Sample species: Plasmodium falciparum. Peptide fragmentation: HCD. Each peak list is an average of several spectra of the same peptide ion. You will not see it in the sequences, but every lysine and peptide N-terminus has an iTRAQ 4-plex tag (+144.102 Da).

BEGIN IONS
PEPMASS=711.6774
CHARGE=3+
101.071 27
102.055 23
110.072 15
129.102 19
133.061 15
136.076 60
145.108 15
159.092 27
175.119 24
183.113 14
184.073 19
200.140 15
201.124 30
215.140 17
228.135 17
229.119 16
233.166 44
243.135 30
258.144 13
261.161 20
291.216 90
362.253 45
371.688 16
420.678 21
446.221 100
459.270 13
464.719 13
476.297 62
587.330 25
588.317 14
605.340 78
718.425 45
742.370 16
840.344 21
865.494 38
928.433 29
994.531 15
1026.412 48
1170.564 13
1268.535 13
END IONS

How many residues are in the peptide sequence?
16 residues in total.

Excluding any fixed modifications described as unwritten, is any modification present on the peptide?
Yep: phosphorylation on T3.

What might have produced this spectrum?
SMT[Phospho]PAQADLEFLENAK (0.85); S[Phospho]MTPAQADLEFLENAK (0.10)
Localization is not certain.

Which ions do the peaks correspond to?
* 291.216 = y1
* 362.253 = y2
* 476.297 = y3
* 605.340 = y4
* 718.425 = y5
* 865.494 = y6
* 994.531 = y7
* 840.344 = b6
* 1026.412 = b8
* 1268.535 = b10
* 459.270 = y3-NH3
* 587.330 = y4-H2O
* 588.317 = y4-NH3
* 446.221 = b3-H3PO4
* 742.370 = b6-H3PO4
* 928.433 = b8-H3PO4
* 1170.564 = b10-H3PO4
* 201.124 = int(DL-CO)
* 215.140 = int(LE-CO)
* 229.119 = int(DL)
* 233.166 = int(FL-CO)
* 243.135 = int(LE)
* 261.161 = int(FL)
* 101.071 = Imm-Q
* 102.055 = Imm-E
* 145.108 = intact tag

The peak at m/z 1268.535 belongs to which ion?
The ion b10 gives the peak at m/z 1268.535; it corresponds to the first 10 residues (SMTPAQADLE), charge 1+.